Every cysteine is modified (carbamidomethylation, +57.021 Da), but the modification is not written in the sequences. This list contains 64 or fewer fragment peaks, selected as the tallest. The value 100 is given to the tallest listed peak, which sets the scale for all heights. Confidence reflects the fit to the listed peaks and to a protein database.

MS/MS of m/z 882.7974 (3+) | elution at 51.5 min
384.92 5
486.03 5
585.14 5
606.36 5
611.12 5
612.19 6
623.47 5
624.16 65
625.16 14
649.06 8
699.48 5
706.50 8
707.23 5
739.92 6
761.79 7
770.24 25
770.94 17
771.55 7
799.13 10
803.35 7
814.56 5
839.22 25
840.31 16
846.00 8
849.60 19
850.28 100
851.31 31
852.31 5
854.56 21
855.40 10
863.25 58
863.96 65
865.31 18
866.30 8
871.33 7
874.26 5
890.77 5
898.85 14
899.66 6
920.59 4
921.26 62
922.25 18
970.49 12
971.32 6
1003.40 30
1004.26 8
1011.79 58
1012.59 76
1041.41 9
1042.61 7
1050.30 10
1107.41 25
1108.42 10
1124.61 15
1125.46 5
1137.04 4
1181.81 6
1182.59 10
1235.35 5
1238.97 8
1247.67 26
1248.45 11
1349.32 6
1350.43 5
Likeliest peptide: VLR[Label:13C(6)]PQVTAVAQQNQGEAPEPQDMK[Label:13C(6)] (prob. 0.99)
Calculated mass: 2645.3634 Da | Precursor mass error: +2.6 ppm | Matched intensity: 65% | Cleavages seen: 13 of 23
Assigned peaks: 850.28 y7, 863.96 b16++, 624.16 y5, 921.26 y8, 1011.79 b19++, 851.31 y7 13C, 1003.40 b19-NH3++ or b19-H2O++, 1247.67 b23++, 770.24 b14++, 1107.41 y10, 839.22 y15++, 854.56 b16-H2O++ or b8-NH3, 922.25 y8 13C, 1124.61 b21++, 625.16 y5 13C, 898.85 b17++, 970.49 b9, 799.13 b15++, 1108.42 y10 13C, 1182.59 b22++, 1050.30 y9, 1041.41 b10, 706.50 b13++, 871.33 b8, 1042.61 b10 13C, 803.35 y14++, 971.32 b9 13C, 699.48 b6, 1235.35 y11

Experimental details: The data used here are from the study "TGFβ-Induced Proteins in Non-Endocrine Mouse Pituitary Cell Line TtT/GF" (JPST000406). The sample comes from Mus musculus. Recorded for this sample: strain: TtT/GF; material: cultured cells; silac mix: vehicle (light) and TGFβ (heavy); fraction: fraction 6. Proteins were cut into peptides with trypsin. MS used: LTQ Orbitrap. Fragment tolerance: 0.5 m/z.